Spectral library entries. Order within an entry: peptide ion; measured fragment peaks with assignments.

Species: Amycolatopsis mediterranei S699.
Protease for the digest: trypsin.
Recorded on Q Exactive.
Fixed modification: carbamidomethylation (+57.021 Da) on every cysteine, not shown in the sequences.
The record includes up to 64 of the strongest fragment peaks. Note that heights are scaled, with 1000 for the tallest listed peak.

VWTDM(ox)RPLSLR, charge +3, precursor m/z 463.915
> 99.092 | 68
> 102.055 | 51
> 110.071 | 54
> 120.080 | 71
> 127.086 | 642
> 129.102 | 156
> 130.065 | 178
> 132.080 | 114
> 136.075 | 173
> 143.117 | 211
> 147.112 | 52
> 158.092 | 58 (y1-NH3+)
> 159.091 | 232 (imm. W)
> 169.085 | 33
> 171.113 | 155
> 171.149 | 144
> 173.092 | 85
> 175.118 | 285 (y1+)
> 185.164 | 201
> 187.086 | 200
> 193.097 | 116
> 199.144 | 143
> 199.180 | 68
> 201.123 | 84
> 213.160 | 53
> 227.175 | 91
> 228.170 | 90
> 258.159 | 263 (a2+)
> 270.181 | 72
> 286.154 | 147 (b2+)
> 288.202 | 56 (y2+)
> 312.227 | 85
> 350.224 | 31
> 375.234 | 62 (y3+)
> 404.222 | 94
> 412.758 | 1000 (y7-CH4SO++)
> 444.757 | 497 (y7++)
> 470.271 | 75 (y8-CH4SO++)
> 502.269 | 60 (y8++)
> 517.308 | 190
> 520.795 | 889 (y9-CH4SO++)
> 552.793 | 591 (y9++)
> 575.349 | 30
> 578.799 | 64
> 585.367 | 184 (y5+)
> 589.832 | 75
> 594.846 | 71
> 595.346 | 121
> 596.806 | 65
> 601.331 | 104
> 604.827 | 84
> 613.834 | 688 (y10-CH4SO++)
> 616.380 | 134
> 625.322 | 133
> 630.379 | 50
> 636.826 | 63 (y10-H2O++)
> 645.834 | 318 (y10++)
> 650.862 | 31
> 672.440 | 147
> 712.409 | 102
> 729.461 | 231
> 735.365 | 89
> 735.865 | 129
> 783.438 | 83
Confidence: near certain

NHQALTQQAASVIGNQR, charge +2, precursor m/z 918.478
> 175.119 | 97 (y1+)
> 207.088 | 30
> 210.026 | 32
> 224.115 | 34 (a2+)
> 235.082 | 238 (b2-NH3+)
> 252.109 | 1000 (b2+)
> 266.122 | 31 (internal HQ)
> 362.157 | 55 (b3-H2O+)
> 363.143 | 131 (b3-NH3+)
> 365.157 | 89
> 380.166 | 436 (b3+)
> 417.218 | 34 (y3+)
> 434.176 | 137 (b4-NH3+)
> 451.205 | 411 (b4+)
> 474.241 | 297 (y4+)
> 536.298 | 31
> 547.262 | 47 (b5-NH3+)
> 564.286 | 225 (b5+)
> 587.328 | 196 (y5+)
> 630.295 | 41
> 648.325 | 89
> 665.334 | 54 (b6+)
> 686.391 | 39 (y6+)
> 773.421 | 118 (y7+)
> 774.422 | 144
> 776.366 | 31 (b7-NH3+)
> 784.923 | 33
> 793.395 | 35 (b7+)
> 794.389 | 34
> 844.461 | 194 (y8+)
> 846.455 | 32
> 853.445 | 35
> 861.956 | 103
> 866.946 | 48
> 892.939 | 53
> 901.463 | 75
> 901.951 | 175
> 909.978 | 55 (precursor-NH3++)
> 910.468 | 386
> 915.497 | 169 (y9+)
> 916.504 | 212
> 921.451 | 31 (b8+)
> 993.485 | 51
> 1043.558 | 170 (y10+)
> 1044.561 | 232
> 1063.533 | 41 (b10+)
> 1064.516 | 48
> 1155.583 | 96
> 1171.602 | 160 (y11+)
> 1172.613 | 264
> 1232.585 | 37 (b12-NH3+)
> 1255.640 | 41 (y12-NH3+)
> 1272.667 | 269 (y12+)
> 1273.667 | 618
> 1274.651 | 184
> 1363.710 | 57
> 1385.738 | 113 (y13+)
> 1386.759 | 370
> 1387.737 | 132
> 1456.771 | 131 (y14+)
> 1457.792 | 553
> 1568.817 | 98
> 1584.835 | 56 (y15+)
> 1585.848 | 369
Confidence: near certain

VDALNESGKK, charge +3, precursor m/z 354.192
> 74.060 | 78 (y1++)
> 84.045 | 250 (imm. E-H2O)
> 84.081 | 323 (imm. K-NH3)
> 86.097 | 629 (imm. L/I)
> 87.055 | 71 (imm. N)
> 101.071 | 67
> 102.055 | 217 (imm. E)
> 110.071 | 425
> 115.086 | 99
> 120.081 | 1000
> 129.102 | 497 (y1-H2O+)
> 130.086 | 95 (y1-NH3+)
> 136.075 | 314
> 143.081 | 76
> 147.112 | 176 (y1+)
> 154.085 | 104
> 157.133 | 175
> 158.092 | 73
> 159.076 | 257
> 166.061 | 89
> 167.092 | 91
> 169.097 | 82
> 171.149 | 250
> 175.118 | 211
> 185.128 | 71
> 186.123 | 76
> 187.071 | 191
> 187.107 | 114 (a2+)
> 195.088 | 238
> 197.128 | 100
> 204.134 | 78
> 209.102 | 68
> 209.199 | 71
> 215.102 | 84 (b2+)
> 217.096 | 89
> 235.144 | 105
> 276.166 | 253
> 288.191 | 94
> 291.164 | 85
> 301.128 | 170
> 319.170 | 87
> 349.683 | 225
> 350.183 | 257
> 387.197 | 79
> 405.208 | 150
> 419.262 | 83 (y4+)
> 431.714 | 96
> 433.203 | 93
> 439.690 | 42
> 446.259 | 156
> 457.203 | 74
> 467.223 | 79
> 481.247 | 76 (y9++)
> 490.259 | 101
> 548.298 | 88 (y5+)
> 561.299 | 283
> 566.291 | 95
> 590.285 | 98
> 596.258 | 60
> 645.319 | 69 (y6-NH3+)
> 662.347 | 347 (y6+)
> 699.357 | 62
> 719.331 | 149
> 775.425 | 129 (y7+)
Confidence: near certain

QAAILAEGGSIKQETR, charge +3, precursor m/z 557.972
> 129.102 | 258
> 136.076 | 64
> 141.066 | 62
> 154.098 | 99
> 155.081 | 193
> 157.133 | 275 (internal AI-CO)
> 172.107 | 229 (a2+)
> 173.092 | 66 (internal AE-CO)
> 175.119 | 165 (y1+)
> 178.053 | 64
> 182.092 | 191 (b2-H2O+)
> 183.077 | 80 (b2-NH3+)
> 185.128 | 253 (internal AI)
> 187.070 | 105 (internal EG)
> 199.181 | 74
> 200.103 | 199 (b2+)
> 201.087 | 71 (internal AE)
> 207.944 | 103
> 210.024 | 117
> 226.118 | 74
> 244.092 | 120 (internal EGG)
> 253.130 | 112 (b3-H2O+)
> 254.113 | 90 (b3-NH3+)
> 271.139 | 138 (b3+)
> 276.167 | 425 (y2+)
> 298.213 | 97 (internal AIL)
> 331.184 | 71 (y5++)
> 339.202 | 337
> 366.212 | 124 (b4-H2O+)
> 367.196 | 219 (b4-NH3+)
> 373.133 | 120
> 405.210 | 96 (y3+)
> 430.156 | 84
> 479.294 | 96 (b5-H2O+)
> 480.286 | 64 (b5-NH3+)
> 488.262 | 424 (y9++)
> 533.268 | 275 (y4+)
> 543.780 | 165 (y10-H2O++)
> 545.966 | 78
> 546.294 | 79
> 550.333 | 90 (b6-H2O+)
> 551.968 | 686 (precursor-H2O+++)
> 552.783 | 383 (y10++)
> 586.308 | 372
> 588.304 | 950 (y11++)
> 626.307 | 60
> 643.328 | 610
> 644.846 | 1000 (y12++)
> 661.360 | 365 (y5+)
> 679.376 | 82 (b7-H2O+)
> 685.377 | 89
> 701.384 | 170 (y13++)
> 736.905 | 213 (y14++)
> 774.448 | 111 (y6+)
> 830.444 | 73
> 857.424 | 70
> 861.471 | 90 (y7+)
> 871.437 | 71
> 880.446 | 83 (b10-H2O+)
> 918.494 | 101 (y8+)
> 928.464 | 60
> 975.522 | 450 (y9+)
> 1104.567 | 248 (y10+)
> 1175.601 | 197 (y11+)
Confidence: near certain